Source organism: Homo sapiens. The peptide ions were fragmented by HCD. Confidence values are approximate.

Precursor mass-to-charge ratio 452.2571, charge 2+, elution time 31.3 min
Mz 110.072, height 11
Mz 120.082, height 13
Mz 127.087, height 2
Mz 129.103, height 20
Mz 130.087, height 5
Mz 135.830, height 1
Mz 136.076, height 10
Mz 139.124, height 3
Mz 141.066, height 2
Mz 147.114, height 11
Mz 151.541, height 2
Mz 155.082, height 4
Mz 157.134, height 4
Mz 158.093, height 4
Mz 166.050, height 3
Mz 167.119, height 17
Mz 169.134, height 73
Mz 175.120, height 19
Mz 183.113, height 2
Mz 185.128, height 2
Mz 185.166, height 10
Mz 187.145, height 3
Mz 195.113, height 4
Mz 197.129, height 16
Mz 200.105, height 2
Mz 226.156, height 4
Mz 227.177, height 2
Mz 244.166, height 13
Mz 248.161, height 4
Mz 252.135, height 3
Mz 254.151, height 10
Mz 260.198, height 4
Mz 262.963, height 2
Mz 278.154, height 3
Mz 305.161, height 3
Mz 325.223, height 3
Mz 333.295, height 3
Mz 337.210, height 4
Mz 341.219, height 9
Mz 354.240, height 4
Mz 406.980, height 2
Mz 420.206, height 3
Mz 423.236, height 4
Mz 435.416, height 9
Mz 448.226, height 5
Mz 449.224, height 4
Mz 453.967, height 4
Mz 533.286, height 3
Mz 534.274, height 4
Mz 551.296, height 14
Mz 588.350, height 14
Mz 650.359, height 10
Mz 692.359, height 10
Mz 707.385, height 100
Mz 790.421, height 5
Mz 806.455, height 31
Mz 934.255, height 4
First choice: PVGVQTFR
Probability: 0.99
Modified residues: none | Molecular formula: C41H66N12O11 | Theoretical neutral mass: 902.4974 Da | Mass error: +2.5 ppm | Matched intensity: 57% | Bonds covered: 6 of 7 | Neutral mass: 902.500 Da | Order not fixed by the main ion series: T6-F7
Ion assignments: imm(F) at 120.082 | y1-NH3 at 158.093 | a2 at 169.134 | y1 at 175.120 | b2 at 197.129 | a3 at 226.156 | b3 at 254.151 | y2-NH3 at 305.161 | y3 at 423.236 | y4-H2O at 533.286 | y4-NH3 at 534.274 | y4 at 551.296 | y5 at 650.359 | y6 at 707.385 | y7 at 806.455